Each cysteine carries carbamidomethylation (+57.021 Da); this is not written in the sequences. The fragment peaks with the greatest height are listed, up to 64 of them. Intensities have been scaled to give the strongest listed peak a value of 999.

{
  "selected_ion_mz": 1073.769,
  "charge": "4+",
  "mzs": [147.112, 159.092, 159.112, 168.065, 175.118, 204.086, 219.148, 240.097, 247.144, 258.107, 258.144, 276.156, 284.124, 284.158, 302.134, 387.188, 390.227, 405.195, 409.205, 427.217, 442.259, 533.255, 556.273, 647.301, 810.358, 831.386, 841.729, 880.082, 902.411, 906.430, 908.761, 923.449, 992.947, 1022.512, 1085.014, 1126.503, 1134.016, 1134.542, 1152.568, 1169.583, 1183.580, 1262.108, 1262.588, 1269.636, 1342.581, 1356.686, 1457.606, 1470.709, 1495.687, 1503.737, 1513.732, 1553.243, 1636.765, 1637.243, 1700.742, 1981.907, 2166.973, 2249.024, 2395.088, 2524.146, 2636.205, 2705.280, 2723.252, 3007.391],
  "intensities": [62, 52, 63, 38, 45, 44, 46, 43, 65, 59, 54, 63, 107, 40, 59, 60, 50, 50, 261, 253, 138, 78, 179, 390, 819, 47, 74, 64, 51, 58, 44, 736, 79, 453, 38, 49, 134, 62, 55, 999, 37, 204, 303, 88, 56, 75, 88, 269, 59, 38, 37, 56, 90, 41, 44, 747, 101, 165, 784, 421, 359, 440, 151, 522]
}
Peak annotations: y1 147.112, y2 276.156, y3 405.195, y4 533.255, y5 647.301, y6 810.358, y7 923.449, y8 1022.512, y9 1169.583, y12 1470.709, b4 427.217, b7 831.386, b11 1342.581, b12 1457.606, b14 1700.742, b17 1981.907, b20 2+ 1134.016, b21 2395.088, b22 3+ 841.729, b23 2636.205, b24 2723.252, y2-H2O 258.144, y3-H2O 387.188, y7-NH3 906.430, y9-NH3 1152.568, b4-H2O 409.205, b5-H2O 556.273, b20-H2O 2249.024, b24-H2O 2705.280, b27-NH3 3007.391, b28-H2O 2+ 1553.243, internal VF-CO 219.148, internal QE-H2O 240.097, internal VF 247.144, internal QE 258.107, internal SVD-H2O 284.124, internal SVD 302.134
Leading candidate: (pyro)-QTITFQECVHDDSRPALPSTQQLSVDSVFVLYNQEEK (0.99)
Modifications: cyclisation to pyroglutamate on the N-terminus | Monoisotopic mass: 4291.0379 Da | Explained intensity: 79% | Source protein: Nidogen-1 (NID1, P14543) | Location: 611-647

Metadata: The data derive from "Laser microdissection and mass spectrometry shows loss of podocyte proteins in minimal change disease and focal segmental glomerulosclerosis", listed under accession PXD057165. Sample species: Homo sapiens. Sample conditions: material: kidney glomeruli (laser-microdissected, FFPE biopsy); clinical group: membranous nephropathy. Proteolysis was carried out with trypsin. MS/MS acquired on Q Exactive.